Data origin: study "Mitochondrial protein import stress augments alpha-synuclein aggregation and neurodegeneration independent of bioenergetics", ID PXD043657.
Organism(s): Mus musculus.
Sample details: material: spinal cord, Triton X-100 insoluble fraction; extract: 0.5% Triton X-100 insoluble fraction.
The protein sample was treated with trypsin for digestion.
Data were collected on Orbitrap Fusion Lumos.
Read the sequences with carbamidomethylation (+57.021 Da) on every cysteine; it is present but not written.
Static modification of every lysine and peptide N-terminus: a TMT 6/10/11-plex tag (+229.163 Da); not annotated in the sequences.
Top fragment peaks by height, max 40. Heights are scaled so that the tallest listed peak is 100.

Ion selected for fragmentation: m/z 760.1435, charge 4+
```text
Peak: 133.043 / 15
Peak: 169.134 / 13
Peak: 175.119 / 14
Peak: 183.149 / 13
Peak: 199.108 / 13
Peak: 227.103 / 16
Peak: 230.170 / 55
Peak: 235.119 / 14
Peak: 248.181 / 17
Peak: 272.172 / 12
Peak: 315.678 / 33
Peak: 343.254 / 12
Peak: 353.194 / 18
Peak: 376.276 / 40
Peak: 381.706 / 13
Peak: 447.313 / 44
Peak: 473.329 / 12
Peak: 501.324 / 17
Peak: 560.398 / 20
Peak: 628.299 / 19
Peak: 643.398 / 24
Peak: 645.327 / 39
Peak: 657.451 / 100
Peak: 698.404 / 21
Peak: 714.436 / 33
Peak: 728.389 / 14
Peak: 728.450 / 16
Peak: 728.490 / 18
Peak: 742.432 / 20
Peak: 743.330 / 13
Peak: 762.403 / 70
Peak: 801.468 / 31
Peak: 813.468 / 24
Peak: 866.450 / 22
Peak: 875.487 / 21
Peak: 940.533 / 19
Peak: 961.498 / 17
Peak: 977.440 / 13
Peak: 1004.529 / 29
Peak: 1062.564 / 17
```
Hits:
1. GLTM[Oxidation]GGLEVISITDNTPVPHN[Deamidated]GCRPR (90%)
Chemical formula: C125[13C]4H214N37[15N]O42S2
Bond coverage: 7 of 25
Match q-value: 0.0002
Source protein: Small ribosomal subunit protein uS11m (Mrps11, Q9DCA2)
Position in protein: 161-186
Precursor neutral mass: 3036.545 Da
Residues whose order the peaks leave open: G1-T3, M4-G6, V9-N21, G22-R24
What each peak is:
- imm C(cam), 133.043
- y1, 175.119
- intact tag, 230.170
- y2, 272.172
- a3, 473.329
- b3, 501.324
- y5-NH3, 628.299
- y5, 645.327
- b6-CH4SO, 698.404
- y6-NH3, 743.330
- b6, 762.403
- b7, 875.487
- b8-CH4SO, 940.533
- y8-NH3, 977.440
- b8, 1004.529